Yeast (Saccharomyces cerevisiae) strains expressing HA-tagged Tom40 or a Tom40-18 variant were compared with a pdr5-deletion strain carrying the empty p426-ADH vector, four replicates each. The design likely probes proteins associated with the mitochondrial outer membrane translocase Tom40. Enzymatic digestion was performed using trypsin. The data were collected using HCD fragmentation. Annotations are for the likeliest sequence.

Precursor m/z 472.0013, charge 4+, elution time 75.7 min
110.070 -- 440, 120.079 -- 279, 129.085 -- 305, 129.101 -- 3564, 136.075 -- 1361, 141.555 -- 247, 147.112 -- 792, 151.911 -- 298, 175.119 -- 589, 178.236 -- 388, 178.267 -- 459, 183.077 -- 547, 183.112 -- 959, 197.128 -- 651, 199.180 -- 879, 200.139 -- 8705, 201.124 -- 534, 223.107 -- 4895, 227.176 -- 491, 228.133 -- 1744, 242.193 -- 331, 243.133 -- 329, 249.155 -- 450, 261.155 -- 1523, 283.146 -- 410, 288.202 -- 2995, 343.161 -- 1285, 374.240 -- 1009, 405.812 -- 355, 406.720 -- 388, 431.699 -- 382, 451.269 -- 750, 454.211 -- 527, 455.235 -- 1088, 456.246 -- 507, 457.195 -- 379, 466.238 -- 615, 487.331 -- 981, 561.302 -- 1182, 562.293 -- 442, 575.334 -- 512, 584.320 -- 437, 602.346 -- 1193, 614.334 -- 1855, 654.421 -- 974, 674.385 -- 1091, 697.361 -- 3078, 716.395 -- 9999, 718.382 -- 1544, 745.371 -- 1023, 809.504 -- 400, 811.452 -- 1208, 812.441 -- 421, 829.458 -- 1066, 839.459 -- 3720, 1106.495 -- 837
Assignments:
- 175.12: y1 +R
- 288.20: y2 +L
- 561.30: y5 +GTD
- 674.39: y6 +L
- 811.45: y7 +H
- 584.32: y10²⁺ +ENL
- 697.36: y12²⁺ +PE
- 718.38: b6
- 223.11: a2
- 110.07: immonium H
- 136.08: immonium Y
Best match: SYLKPEENLHLGTDLR, fairly confident, 90%
Mods: none | Elemental formula: C83H133N23O27 | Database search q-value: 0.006